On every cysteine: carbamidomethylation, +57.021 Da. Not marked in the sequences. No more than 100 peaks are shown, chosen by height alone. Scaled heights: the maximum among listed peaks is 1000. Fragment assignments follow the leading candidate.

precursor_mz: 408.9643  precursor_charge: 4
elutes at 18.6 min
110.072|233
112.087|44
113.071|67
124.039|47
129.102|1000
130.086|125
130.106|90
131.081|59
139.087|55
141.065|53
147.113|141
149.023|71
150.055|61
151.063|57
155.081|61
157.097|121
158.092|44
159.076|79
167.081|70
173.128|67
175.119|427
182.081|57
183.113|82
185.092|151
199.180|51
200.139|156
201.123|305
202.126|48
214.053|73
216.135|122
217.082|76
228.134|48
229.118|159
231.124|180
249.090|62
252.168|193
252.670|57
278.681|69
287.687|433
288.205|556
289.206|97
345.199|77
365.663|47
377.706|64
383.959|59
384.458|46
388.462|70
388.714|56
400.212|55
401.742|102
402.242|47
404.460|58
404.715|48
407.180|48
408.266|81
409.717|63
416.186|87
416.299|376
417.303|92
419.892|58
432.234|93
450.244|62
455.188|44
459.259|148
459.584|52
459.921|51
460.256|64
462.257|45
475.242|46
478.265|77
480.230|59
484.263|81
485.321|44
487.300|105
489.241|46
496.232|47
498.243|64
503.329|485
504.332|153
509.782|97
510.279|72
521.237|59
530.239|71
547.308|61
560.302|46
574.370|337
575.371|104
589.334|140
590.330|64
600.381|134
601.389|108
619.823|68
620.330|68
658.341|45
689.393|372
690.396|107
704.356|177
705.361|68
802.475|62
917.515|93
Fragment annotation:
y1	175.119
y2	288.205
y3	416.299
y4	503.329
y4++	252.168
y5	574.370
y5++	287.687
y6	689.393
y6++	345.199
y7	802.475
y7++	401.742
y8	917.515
y8++	459.259
y9++	509.782
y10++	560.302
y12+++	462.257
b2	249.090
b7++	416.186
b9++	530.239
y1-NH3	158.092
y3-NH3++	200.139
y4-H2O	485.321
y5-H2O++	278.681
y8-H2O++	450.244
y11-H2O++	619.823
b2-CH4SO	185.092
b4-H2O	496.232
b7-H2O++	407.180
b9-H2O++	521.237
precursor-H2O++++	404.460
internal AS-CO	131.081
internal AS-H2O	141.065
internal AS	159.076
internal DL-CO	201.123
internal SK	216.135
internal TD	217.082
internal DL	229.118
internal HTTD	455.188
imm(H)	110.072
imm(R-NH3)	112.087
internal DL-CO M+1	202.126
y4++ M+1	252.670
y2 M+1	289.206
y7++ M+1	402.242
y3 M+1	417.303
y4 M+1	504.332
y9++ M+1	510.279
y5 M+1	575.371
y11-H2O++ M+1	620.330
y6 M+1	690.396
Proposed peptide: TM(+15.99)KHTTDLDASKIR (secure, 99%)
Mass error: -1.2 ppm | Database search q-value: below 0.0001 | Species: Homo sapiens | Observed mass: 1631.828 Da

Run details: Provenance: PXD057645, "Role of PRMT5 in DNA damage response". The specimen is from Homo sapiens. The study examines PRMT5, a symmetric arginine dimethyltransferase, and its interacting nuclear and mitochondrial proteins in human cells, and evaluates arginine methylation of these partners. Proteolytic enzyme: trypsin. Fragmentation was carried out by HCD, with Orbitrap Exploris 240 as the instrument.